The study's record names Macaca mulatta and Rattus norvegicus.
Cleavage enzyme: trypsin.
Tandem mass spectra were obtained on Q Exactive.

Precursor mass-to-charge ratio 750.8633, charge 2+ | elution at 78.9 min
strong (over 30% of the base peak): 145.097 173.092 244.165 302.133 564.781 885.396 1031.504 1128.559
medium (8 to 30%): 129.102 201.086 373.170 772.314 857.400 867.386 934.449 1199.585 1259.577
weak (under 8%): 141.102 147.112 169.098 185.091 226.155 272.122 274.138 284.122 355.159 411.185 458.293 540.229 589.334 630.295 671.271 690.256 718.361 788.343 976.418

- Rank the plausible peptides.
    TAEAPPSEEMTLPK | near certain, 99%

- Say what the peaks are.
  {"147.112": "y1+", "244.165": "y2+", "458.293": "y4+", "589.334": "y5+", "934.449": "y8+", "1031.504": "y9+", "1128.559": "y10+", "564.781": "y10++", "1199.585": "y11+", "173.092": "b2+", "302.133": "b3+", "373.170": "b4+", "129.102": "y1-H2O+", "226.155": "y2-H2O+", "284.122": "b3-H2O+", "355.159": "b4-H2O+", "145.097": "a2+", "274.138": "a3+", "141.102": "int(AP-CO)", "169.098": "int(AP)", "185.091": "int(PS)", "201.086": "int(AE)", "272.122": "int(AEA)", "411.185": "int(PPSE)", "540.229": "int(PPSEE)", "671.271": "int(PPSEEM)"}